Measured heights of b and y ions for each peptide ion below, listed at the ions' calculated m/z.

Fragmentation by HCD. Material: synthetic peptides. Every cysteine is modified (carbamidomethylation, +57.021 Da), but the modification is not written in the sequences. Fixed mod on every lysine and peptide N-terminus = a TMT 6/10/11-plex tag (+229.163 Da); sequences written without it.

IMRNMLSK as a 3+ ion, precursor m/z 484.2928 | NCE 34
463.308[1.00](y2) 376.276[0.49](y1) 576.392[0.40](y3) 315.702[0.19](b3++) 474.295[0.18](b2)
343.254[0.17](b1) 372.723[0.15](b4++) 707.432[0.11](y4) 821.475[0.11](y5) 438.243[0.08](b5++)
494.785[0.08](b6++) 554.812[0.07](y7++) 538.301[0.06](b7++) 489.292[0.03](y6++)

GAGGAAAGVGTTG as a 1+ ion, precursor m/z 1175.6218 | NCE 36
614.346[1.00](b6) 742.405[0.98](b8) 543.309[0.91](b5) 685.383[0.72](b7) 472.272[0.46](b4)
841.473[0.32](b9) 287.192[0.22](b1) 358.229[0.22](b2) 415.250[0.20](b3) 898.494[0.20](b10)
999.542[0.06](b11) 1100.590[0.03](b12) 177.087[0.02](y2) 491.246[0.02](y6)

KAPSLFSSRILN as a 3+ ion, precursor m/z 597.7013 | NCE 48
421.779[1.00](b4++) 478.321[0.92](b5++) 294.218[0.77](b1++) 551.855[0.54](b6++) 587.428[0.42](b1)
329.736[0.38](b2++) 133.061[0.26](y1) 595.371[0.24](b7++) 658.465[0.19](b2) 638.887[0.17](b8++)
689.394[0.11](y6) 246.145[0.10](y2) 378.263[0.09](b3++) 602.362[0.09](y5) 1133.631[0.09](y10)
836.462[0.08](y7) 842.550[0.08](b4) 1036.579[0.06](y9) 949.547[0.05](y8) 773.479[0.04](b10++)

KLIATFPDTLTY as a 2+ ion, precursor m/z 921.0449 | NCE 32
672.918[1.00](b8++) 723.442[0.99](b9++) 566.878[0.75](b6++) 1132.749[0.55](b6) 985.681[0.38](b5)
779.984[0.37](b10++) 830.508[0.28](b11++) 884.633[0.24](b4) 813.596[0.20](b3) 283.129[0.16](y2)
1344.829[0.13](b8) 700.512[0.12](b2) 709.340[0.11](y6) 587.428[0.10](b1) 1445.877[0.09](b9)
1558.961[0.06](b10) 182.081[0.05](y1) 615.405[0.03](b7++) 396.213[0.01](y3)

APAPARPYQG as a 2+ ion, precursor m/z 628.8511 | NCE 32
301.207[1.00](b1) 956.495[0.92](y9) 397.248[0.21](b6++) 469.297[0.19](b3) 788.405[0.11](y7)
464.214[0.10](y4) 591.335[0.09](b9++) 204.098[0.07](y2) 637.387[0.06](b5) 398.260[0.05](b2)
394.706[0.03](y7++) 478.751[0.03](y9++) 527.306[0.03](b8++) 793.488[0.03](b6) 859.442[0.03](y8)

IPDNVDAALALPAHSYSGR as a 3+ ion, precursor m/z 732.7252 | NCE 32
874.417[1.00](y8) 437.712[0.56](y8++) 1025.547[0.28](b8) 343.254[0.26](b1) 669.377[0.23](b4)
353.667[0.18](y6++) 1058.538[0.17](y10) 883.472[0.14](b6) 987.501[0.14](y9) 494.254[0.13](y9++)
569.268[0.12](y5) 555.334[0.09](b3) 706.327[0.09](y6) 954.509[0.09](b7) 1209.668[0.08](b10)
768.445[0.06](b5) 777.364[0.06](y7) 482.236[0.04](y4) 1171.622[0.04](y11) 389.186[0.03](y7++)
529.773[0.03](y10++) 586.315[0.03](y11++) 1138.631[0.03](b9) 1322.752[0.03](b11) 175.119[0.02](y1)
319.172[0.02](y3) 927.461[0.02](y18++) 1242.659[0.02](y12) 621.833[0.01](y12++) 657.352[0.01](y13++)

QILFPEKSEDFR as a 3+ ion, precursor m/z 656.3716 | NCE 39
322.187[1.00](y2) 358.229[0.26](b1) 823.464[0.25](b10++) 471.313[0.19](b2) 584.397[0.19](b3)
175.119[0.13](y1) 731.465[0.10](b4) 120.081[0.09](immonium F) 618.825[0.06](y8++) 437.214[0.03](y3)
505.777[0.03](y6++) 692.359[0.03](y9++) 748.901[0.03](y10++) 805.443[0.03](y11++) 1236.642[0.03](y8)
657.913[0.02](b7++) 765.950[0.02](b9++) 896.998[0.02](b11++) 653.289[0.01](y5) 701.429[0.01](b8++)
957.561[0.01](b6) 1383.711[0.01](y9)

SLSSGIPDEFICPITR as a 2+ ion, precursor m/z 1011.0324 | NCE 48
317.202[1.00](b1) 661.372[0.82](b5) 175.119[0.50](y1) 430.286[0.41](b2) 517.318[0.39](b3)
604.350[0.37](b4) 774.456[0.31](b6) 486.303[0.27](y4) 276.167[0.13](y2) 1035.529[0.13](y8)
646.334[0.08](y5) 986.536[0.08](b8) 906.487[0.06](y7) 1115.578[0.05](b9) 759.418[0.04](y6)
1247.609[0.04](y10) 389.251[0.02](y3)

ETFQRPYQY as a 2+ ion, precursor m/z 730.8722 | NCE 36
607.329[1.00](b3) 735.387[0.87](b4) 460.260[0.85](b2) 1102.532[0.84](y8) 359.213[0.73](b1)
446.248[0.45](b5++) 570.256[0.33](y4) 640.335[0.31](b8++) 1001.484[0.31](y7) 310.140[0.25](y2)
726.357[0.20](y5) 576.306[0.16](b7++) 854.416[0.15](y6) 891.489[0.15](b5) 182.081[0.13](y1)
494.774[0.05](b6++)

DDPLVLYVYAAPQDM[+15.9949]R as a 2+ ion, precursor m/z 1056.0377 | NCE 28
460.224[1.00](b2) 322.154[0.27](y2) 769.429[0.18](b5) 882.513[0.14](b6) 345.197[0.11](b1)
662.293[0.10](y5) 670.361[0.09](b4) 1045.577[0.08](b7) 1144.645[0.08](b8) 967.430[0.07](y8)
1651.851[0.07](y14) 1449.783[0.06](b11) 733.330[0.05](y6) 1229.562[0.04](y10) 1342.646[0.04](y11)
1378.746[0.04](b10) 175.119[0.03](y1) 804.367[0.03](y7) 1066.499[0.03](y9) 1307.708[0.03](b9)
557.277[0.02](b3) 1789.921[0.02](b14) 437.181[0.01](y3)